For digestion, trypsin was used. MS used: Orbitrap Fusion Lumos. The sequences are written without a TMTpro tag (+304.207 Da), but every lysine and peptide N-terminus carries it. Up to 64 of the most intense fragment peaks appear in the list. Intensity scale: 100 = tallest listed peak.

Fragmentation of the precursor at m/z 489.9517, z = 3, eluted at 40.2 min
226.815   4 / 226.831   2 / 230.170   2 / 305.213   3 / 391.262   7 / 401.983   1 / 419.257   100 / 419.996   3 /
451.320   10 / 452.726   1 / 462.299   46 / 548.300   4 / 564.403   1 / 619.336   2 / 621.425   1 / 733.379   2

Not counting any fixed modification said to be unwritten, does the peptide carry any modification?
No.

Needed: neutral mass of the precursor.
That works out to 1466.833 Da: (m/z − 1.00728) × 3.

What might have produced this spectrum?
NEANNGLK (almost certain, 99%)

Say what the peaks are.
| m/z | ion |
|---|---|
| 451.320 | y1 |
| 564.403 | y2 |
| 621.425 | y3 |
| 419.257 | b1 |
| 548.300 | b2 |
| 619.336 | b3 |
| 733.379 | b4 |
| 391.262 | a1 |
| 305.213 | cleaved tag |

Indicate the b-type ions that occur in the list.
b1, b2, b3 and b4.